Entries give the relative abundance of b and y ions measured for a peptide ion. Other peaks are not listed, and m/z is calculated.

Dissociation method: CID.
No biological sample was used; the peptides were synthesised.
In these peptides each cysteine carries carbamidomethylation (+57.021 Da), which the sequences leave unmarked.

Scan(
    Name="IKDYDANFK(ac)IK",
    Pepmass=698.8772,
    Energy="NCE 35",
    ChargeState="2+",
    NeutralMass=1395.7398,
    Mz=np.array([242.186,260.197,357.213,430.302,520.277,569.282,577.371,578.288,625.824,635.304,642.335,691.414,706.341,762.451,820.384,877.478,967.452,1040.541,1137.557,1155.568,1250.642]),
    relInt=np.array([9,3,9,5,4,2,6,1,2,23,48,10,1,35,2,26,4,31,8,100,13]),
    label=["b2","y2","b3","y3","b4","b9²⁺","y4","y9²⁺","b10²⁺","b5","y10²⁺","y5","b6","y6","b7","y7","b8","y8","b9","y9","b10"]
)

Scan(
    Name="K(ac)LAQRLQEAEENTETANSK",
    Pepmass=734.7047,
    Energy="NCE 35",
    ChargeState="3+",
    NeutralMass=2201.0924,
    Mz=np.array([234.145,284.197,348.188,355.234,376.742,419.225,432.707,440.772,483.293,497.228,505.293,520.273,540.812,561.749,597.268,605.333,639.394,649.315,661.789,669.854,725.818,726.876,750.363,752.478,777.400,841.921,860.411,864.406,880.536,892.445,924.440,927.963,959.959,984.985,993.448,1009.579,1016.501,1028.501,1080.616,1122.491,1193.528,1209.659,1322.571,1338.701]),
    relInt=np.array([6,7,15,7,1,13,3,23,3,4,33,36,41,8,13,100,4,34,11,56,17,21,24,12,48,40,5,39,16,22,7,30,41,36,34,14,2,12,13,20,8,11,6,5]),
    label=["y2","b2","y3","b3","b6²⁺","y4","y8²⁺","b7²⁺","b4","y9²⁺","b8²⁺","y5","b9²⁺","y10²⁺","y11²⁺","b10²⁺","b5","y6","y12²⁺","b11²⁺","y13²⁺","b12²⁺","y7","b6","b13²⁺","b14²⁺","y15²⁺","y8","b7","b15²⁺","y16²⁺","b16²⁺","y17²⁺","b17²⁺","y9","b8","y18²⁺","b18²⁺","b9","y10","y11","b10","y12","b11"]
)

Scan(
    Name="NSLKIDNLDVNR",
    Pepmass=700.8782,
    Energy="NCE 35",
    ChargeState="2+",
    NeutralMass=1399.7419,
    Mz=np.array([202.082,289.162,315.166,388.230,443.261,503.257,543.799,556.345,600.341,616.341,643.857,671.372,730.384,785.415,845.411,898.499,958.495,1013.526,1086.590,1112.595,1199.674,1226.638]),
    relInt=np.array([2,4,16,26,6,14,30,21,29,8,14,21,36,2,77,4,100,21,33,4,3,3]),
    label=["b2","y2","b3","y3","b4","y4","y9²⁺","b5","y10²⁺","y5","y11²⁺","b6","y6","b7","y7","b8","y8","b9","y9","b10","y10","b11"]
)

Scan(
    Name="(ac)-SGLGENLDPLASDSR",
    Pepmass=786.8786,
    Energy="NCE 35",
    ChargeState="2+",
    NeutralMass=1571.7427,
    Mz=np.array([262.151,300.155,357.177,377.178,464.210,486.219,487.251,535.247,544.273,600.262,608.794,637.305,648.331,693.847,713.346,722.357,745.384,828.373,860.411,925.426,973.495,1038.510,1087.538,1109.547,1196.579,1216.580,1273.602,1311.606,1398.638]),
    relInt=np.array([12,7,6,9,34,9,2,26,2,7,1,6,3,6,95,17,100,25,95,2,21,12,16,30,7,3,9,2,1]),
    label=["y2","b3","b4","y3","y4","b5","y9²⁺","y5","y10²⁺","b6","y11²⁺","y12²⁺","y6","y13²⁺","b7","y14²⁺","y7","b8","y8","b9","y9","b10","y10","b11","b12","y11","y12","b13","b14"]
)

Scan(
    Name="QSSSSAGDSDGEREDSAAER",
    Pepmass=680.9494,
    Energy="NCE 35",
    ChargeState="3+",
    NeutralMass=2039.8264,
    Mz=np.array([467.223,477.194,531.744,533.268,560.255,617.768,632.755,648.295,661.284,718.798,720.279,747.309,782.827,826.343,869.859,913.375,956.891]),
    relInt=np.array([8,2,6,13,51,6,2,8,58,19,2,91,100,53,25,58,9]),
    label=["y8²⁺","b5","y9²⁺","y5","y10²⁺","y11²⁺","b13²⁺","y6","y12²⁺","y13²⁺","b8","y14²⁺","y15²⁺","y16²⁺","y17²⁺","y18²⁺","y19²⁺"]
)

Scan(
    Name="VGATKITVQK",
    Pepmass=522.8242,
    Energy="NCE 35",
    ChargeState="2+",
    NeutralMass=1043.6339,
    Mz=np.array([157.097,228.134,275.171,329.182,358.737,374.240,385.742,409.261,444.779,449.771,457.277,473.290,475.287,570.361,588.372,671.409,716.466,770.477,817.514,888.551,898.536,945.573]),
    relInt=np.array([3,7,10,9,4,8,3,20,41,3,9,100,31,20,52,15,26,30,22,7,38,5]),
    label=["b2","b3","y2","b4","y6²⁺","y3","b8²⁺","y7²⁺","y8²⁺","b9²⁺","b5","y9²⁺","y4","b6","y5","b7","y6","b8","y7","y8","b9","y9"]
)

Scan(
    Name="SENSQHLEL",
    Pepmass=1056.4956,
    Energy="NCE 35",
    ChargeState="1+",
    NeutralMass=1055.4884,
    Mz=np.array([511.287,546.215,639.346,683.274,726.378,796.358,840.421,925.401]),
    relInt=np.array([18,2,7,36,4,87,11,100]),
    label=["y4","b5","y5","b6","y6","b7","y7","b8"]
)

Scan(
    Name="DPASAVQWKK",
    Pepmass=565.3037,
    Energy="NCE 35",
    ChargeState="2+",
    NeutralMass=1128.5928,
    Mz=np.array([213.087,284.124,371.156,423.745,442.193,459.264,461.287,507.790,541.262,589.346,669.320,688.414,759.451,846.483,855.400,917.520,983.495]),
    relInt=np.array([1,3,2,4,1,5,2,100,3,3,2,5,6,10,3,3,1]),
    label=["b2","b3","b4","y7²⁺","b5","y8²⁺","y3","y9²⁺","b6","y4","b7","y5","y6","y7","b8","y8","b9"]
)

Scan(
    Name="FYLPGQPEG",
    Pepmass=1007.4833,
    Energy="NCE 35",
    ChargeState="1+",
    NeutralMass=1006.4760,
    Mz=np.array([302.135,430.193,584.267,697.352,706.356,803.409,932.451]),
    relInt=np.array([4,3,100,38,80,2,6]),
    label=["y3","y4","y6","y7","b6","b7","b8"]
)

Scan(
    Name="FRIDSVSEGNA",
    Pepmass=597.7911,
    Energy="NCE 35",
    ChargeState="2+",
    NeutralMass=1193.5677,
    Mz=np.array([204.098,261.119,304.177,390.162,403.214,417.261,467.735,477.194,496.246,524.257,532.288,553.267,576.262,619.320,663.294,718.388,778.321,805.420,891.405,934.463,991.484]),
    relInt=np.array([3,8,5,8,1,5,5,40,9,4,18,100,8,6,5,77,2,22,7,28,20]),
    label=["y2","y3","b2","y4","b7²⁺","b3","b8²⁺","y5","b9²⁺","y10²⁺","b4","b10²⁺","y6","b5","y7","b6","y8","b7","y9","b8","b9"]
)

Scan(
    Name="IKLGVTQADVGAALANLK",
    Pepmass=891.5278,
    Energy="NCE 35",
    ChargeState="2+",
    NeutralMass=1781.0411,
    Mz=np.array([260.197,355.270,374.240,412.292,428.766,445.277,511.360,513.303,541.814,558.361,577.332,585.828,612.408,629.398,636.351,669.393,685.886,700.435,704.912,714.396,740.466,757.457,761.933,770.938,811.504,818.475,834.986,856.525,926.531,971.552,1025.599,1042.589,1082.620,1153.658,1170.648,1224.695,1271.695,1337.779,1370.764,1408.816,1427.785,1522.859,1540.869,1635.943]),
    relInt=np.array([1,8,11,3,3,16,18,2,3,15,2,1,12,19,2,4,5,13,4,2,24,61,21,15,21,16,33,62,42,44,34,59,7,26,35,17,100,19,12,15,40,9,28,4]),
    label=["y2","b3","y3","b4","y9²⁺","y4","b5","b10²⁺","b11²⁺","y5","b12²⁺","y12²⁺","b6","y6","y13²⁺","b14²⁺","y14²⁺","y7","b15²⁺","y15²⁺","b7","y8","b16²⁺","y16²⁺","b8","b17²⁺","y17²⁺","y9","b9","y10","b10","y11","b11","b12","y12","b13","y13","b14","y14","b15","y15","b16","y16","b17"]
)

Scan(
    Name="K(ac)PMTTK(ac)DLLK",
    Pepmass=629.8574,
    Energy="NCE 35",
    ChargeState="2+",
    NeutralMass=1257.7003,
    Mz=np.array([260.197,268.166,301.154,329.710,373.281,386.207,399.206,430.758,443.721,488.308,496.278,500.254,544.805,601.301,658.413,759.461,771.407,860.509,886.434,991.549,999.518,1088.602,1112.602]),
    relInt=np.array([8,26,1,2,24,3,57,3,6,12,42,21,78,37,20,49,6,82,47,100,23,73,26]),
    label=["y2","b2","b5²⁺","y5²⁺","y3","b6²⁺","b3","y7²⁺","b7²⁺","y4","y8²⁺","b4","y9²⁺","b5","y5","y6","b6","y7","b7","y8","b8","y9","b9"]
)

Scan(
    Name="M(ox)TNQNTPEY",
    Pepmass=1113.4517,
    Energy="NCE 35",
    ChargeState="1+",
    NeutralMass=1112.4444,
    Mz=np.array([363.133,408.177,491.192,509.224,605.235,623.267,706.282,751.326,865.369,932.378]),
    relInt=np.array([2,6,14,4,22,2,100,6,8,18]),
    label=["b3","y3","b4","y4","b5","y5","b6","y6","y7","b8"]
)